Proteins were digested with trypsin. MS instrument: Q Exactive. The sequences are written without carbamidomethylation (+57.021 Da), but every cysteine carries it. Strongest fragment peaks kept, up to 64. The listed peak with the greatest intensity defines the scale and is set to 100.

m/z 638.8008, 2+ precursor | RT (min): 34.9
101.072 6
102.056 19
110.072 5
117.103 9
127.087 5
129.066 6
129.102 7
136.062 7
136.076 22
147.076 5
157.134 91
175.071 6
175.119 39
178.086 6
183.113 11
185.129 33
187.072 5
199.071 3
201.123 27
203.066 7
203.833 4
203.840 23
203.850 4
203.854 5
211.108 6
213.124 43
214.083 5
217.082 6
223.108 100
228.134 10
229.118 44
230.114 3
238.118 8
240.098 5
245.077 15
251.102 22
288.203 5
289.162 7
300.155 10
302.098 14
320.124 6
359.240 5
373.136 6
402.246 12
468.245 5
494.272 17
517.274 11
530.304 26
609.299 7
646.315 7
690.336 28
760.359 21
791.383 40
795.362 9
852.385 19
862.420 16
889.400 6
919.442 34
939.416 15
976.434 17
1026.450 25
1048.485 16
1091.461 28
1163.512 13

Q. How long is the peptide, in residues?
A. Its length is 12 residues.

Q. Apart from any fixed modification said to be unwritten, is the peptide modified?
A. No, none to report.

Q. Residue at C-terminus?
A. It is arginine (R).

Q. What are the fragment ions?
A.
y1: 175.12
y2: 288.20
y3: 359.24
y5: 530.30
y6: 690.34
y7: 791.38
y8: 862.42
y9: 919.44
y10: 1048.49
y11: 1163.51
b2: 229.12
b2-H2O: 211.11
a2: 201.12
internal-GAT: 230.11
internal-DEG: 302.10
internal-DEGA: 373.14
immonium E: 102.06

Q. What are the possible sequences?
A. LDEGATCGNAIR [very high]
Likely interfering peptide: SYSSGGEDGYVR (2+, m/z 638.78): b2 251.10, y4 494.27, y5 609.30, y7 795.36, y8 852.39, y9 939.42, y10 1026.45